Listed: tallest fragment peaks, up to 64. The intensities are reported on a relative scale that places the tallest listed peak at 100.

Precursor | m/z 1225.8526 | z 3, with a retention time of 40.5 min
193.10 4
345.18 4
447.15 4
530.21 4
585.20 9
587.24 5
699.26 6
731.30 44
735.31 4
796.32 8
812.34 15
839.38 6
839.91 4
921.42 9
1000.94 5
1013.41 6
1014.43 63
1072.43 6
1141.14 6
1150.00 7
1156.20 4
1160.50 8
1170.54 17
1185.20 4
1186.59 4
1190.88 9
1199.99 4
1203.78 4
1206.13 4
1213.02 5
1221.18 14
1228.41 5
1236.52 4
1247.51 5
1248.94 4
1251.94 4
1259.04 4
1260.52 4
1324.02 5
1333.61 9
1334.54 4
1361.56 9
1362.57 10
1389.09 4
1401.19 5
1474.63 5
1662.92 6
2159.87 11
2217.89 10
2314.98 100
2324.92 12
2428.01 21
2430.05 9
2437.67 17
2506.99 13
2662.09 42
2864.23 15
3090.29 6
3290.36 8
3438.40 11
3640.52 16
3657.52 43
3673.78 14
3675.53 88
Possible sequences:
1) NFC[Carbamidomethyl]YGGISNFSNPGC[Carbamidomethyl]C[Carbamidomethyl]YGSSLYRPWGSGSGFGY (confidence 0.99)
PTMs: carbamidomethylation on C3, carbamidomethylation on C15 and carbamidomethylation on C16; Formula: C163H219N43O50S3; Theoretical neutral mass: 3674.5078 Da; Share of listed intensity explained: 62%; Source protein: Keratin-associated protein 7-1 (Krtap7-1, Q9D3I6); Position in protein: 52-84; Species: Mus musculus; Measured neutral mass: 3674.536 Da; Residues the ladder does not order: N1-Y4, G14-C15, C16-Y17, G18-L21, P24-W25, G26-S27, G28-G30, F31-Y33
Ion assignments: {"587.24": "y6+", "731.30": "y8+", "1014.43": "y10+", "1170.54": "y11+", "1333.61": "y12+", "839.38": "y16++", "1000.94": "y18++", "2217.89": "y20+", "2314.98": "y21+", "1389.09": "y25++", "2864.23": "y26+", "585.20": "b4+", "699.26": "b6+", "812.34": "b7+", "1013.41": "b9+", "1160.50": "b10+", "1247.51": "b11+", "1361.56": "b12+", "2662.09": "b23+", "3290.36": "b30+", "1072.43": "y19-NH3++", "2324.92": "b21-H2O+", "3675.53": "precursor+", "345.18": "int. GSSL", "1362.57": "b12+ iso1"}

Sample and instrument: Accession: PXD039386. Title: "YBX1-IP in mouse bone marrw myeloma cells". The biological material was derived from Mus musculus. Conditions of this sample: material: bone marrow myeloma cells; treatment: immunoprecipitation with anti-YBX1 antibody; extract: YBX1 immunoprecipitate, in-gel trypsin digest. Protease used: trypsin. MS/MS on Q Exactive HF, fragmentation by CID.